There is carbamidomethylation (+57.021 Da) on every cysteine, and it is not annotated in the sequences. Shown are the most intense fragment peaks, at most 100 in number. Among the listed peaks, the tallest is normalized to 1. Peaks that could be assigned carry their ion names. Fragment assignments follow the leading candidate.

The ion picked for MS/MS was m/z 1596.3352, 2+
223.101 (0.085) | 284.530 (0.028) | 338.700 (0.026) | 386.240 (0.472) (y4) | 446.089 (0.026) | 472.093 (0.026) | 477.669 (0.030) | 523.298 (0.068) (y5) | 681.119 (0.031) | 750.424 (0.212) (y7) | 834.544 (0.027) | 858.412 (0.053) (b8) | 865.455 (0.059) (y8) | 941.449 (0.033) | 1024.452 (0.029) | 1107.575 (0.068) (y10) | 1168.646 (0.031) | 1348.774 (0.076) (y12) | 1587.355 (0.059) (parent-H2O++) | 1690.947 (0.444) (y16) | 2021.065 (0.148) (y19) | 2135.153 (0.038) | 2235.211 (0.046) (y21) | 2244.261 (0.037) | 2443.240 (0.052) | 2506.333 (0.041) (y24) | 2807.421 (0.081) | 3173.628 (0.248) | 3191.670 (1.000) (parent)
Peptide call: MLVDNLGDVTITNDGATILKEIDVQHPAAK
How sure: 0.90
Monoisotopic mass: 3190.6544 Da | Precursor error: +0.5 ppm | Matched intensity: 77% | Cleavages seen: 11 of 29 | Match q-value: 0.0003 | Organism: Nitrososphaera viennensis | Measured neutral mass: 3190.656 Da | Stretches of unproven order: M1-L6, G7-D8, T10-I11, T12-D14, G15-I18, L19-K20, E21-I22, V24-Q25, P27-K30

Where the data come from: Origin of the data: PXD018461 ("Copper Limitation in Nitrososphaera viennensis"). The sample derives from Nitrososphaera viennensis EN76. Digest: trypsin. The instrument used was Q Exactive Plus. The peak lists were processed by MaxQuant, which moves fragments of known charge to their 1+ m/z.